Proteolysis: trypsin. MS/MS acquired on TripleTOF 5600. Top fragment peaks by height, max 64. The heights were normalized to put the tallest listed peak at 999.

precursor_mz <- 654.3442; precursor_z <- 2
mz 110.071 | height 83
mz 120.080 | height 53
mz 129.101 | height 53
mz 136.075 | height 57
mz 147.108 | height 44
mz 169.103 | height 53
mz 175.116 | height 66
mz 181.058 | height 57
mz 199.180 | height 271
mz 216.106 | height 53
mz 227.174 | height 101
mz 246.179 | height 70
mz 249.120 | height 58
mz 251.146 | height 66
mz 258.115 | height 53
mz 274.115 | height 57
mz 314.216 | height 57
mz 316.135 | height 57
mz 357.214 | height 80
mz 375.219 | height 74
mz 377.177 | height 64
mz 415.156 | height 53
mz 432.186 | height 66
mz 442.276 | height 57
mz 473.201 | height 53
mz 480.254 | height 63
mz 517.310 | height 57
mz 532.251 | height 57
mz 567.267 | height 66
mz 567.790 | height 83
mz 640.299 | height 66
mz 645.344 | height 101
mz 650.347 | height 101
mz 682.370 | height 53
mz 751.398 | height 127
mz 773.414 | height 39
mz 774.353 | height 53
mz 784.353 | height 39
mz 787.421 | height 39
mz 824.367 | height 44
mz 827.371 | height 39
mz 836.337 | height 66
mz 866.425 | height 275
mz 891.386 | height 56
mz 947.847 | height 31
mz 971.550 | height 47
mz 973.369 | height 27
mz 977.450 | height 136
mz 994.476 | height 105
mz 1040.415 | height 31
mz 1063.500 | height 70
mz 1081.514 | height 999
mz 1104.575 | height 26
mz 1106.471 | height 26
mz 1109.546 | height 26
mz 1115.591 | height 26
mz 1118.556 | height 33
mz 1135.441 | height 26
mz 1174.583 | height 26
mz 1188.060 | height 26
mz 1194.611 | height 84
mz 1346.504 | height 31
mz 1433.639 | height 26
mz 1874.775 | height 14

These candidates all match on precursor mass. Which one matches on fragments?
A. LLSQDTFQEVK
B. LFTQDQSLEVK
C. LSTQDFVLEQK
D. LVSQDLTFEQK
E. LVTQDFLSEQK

Choice A, LLSQDTFQEVK. Ion types: b and y; matched: 9 for A, 3 for B, 1 for C, 1 for D and 4 for E.

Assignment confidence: 99%
Fragment annotation:
| m/z | ion |
|---|---|
| 246.179 | y2 |
| 375.219 | y3 |
| 650.347 | y5 |
| 751.398 | y6 |
| 866.425 | y7 |
| 994.476 | y8 |
| 1081.514 | y9 |
| 1194.611 | y10 |
| 227.174 | b2 |
| 129.101 | y1-H2O |
| 357.214 | y3-H2O |
| 977.450 | y8-NH3 |
| 1063.500 | y9-H2O |
| 532.251 | y9-H2O++ |
| 199.180 | a2 |
| 645.344 | precursor-H2O++ |
| 249.120 | internal TF |
| 377.177 | internal TFQ |
| 120.080 | Imm-F |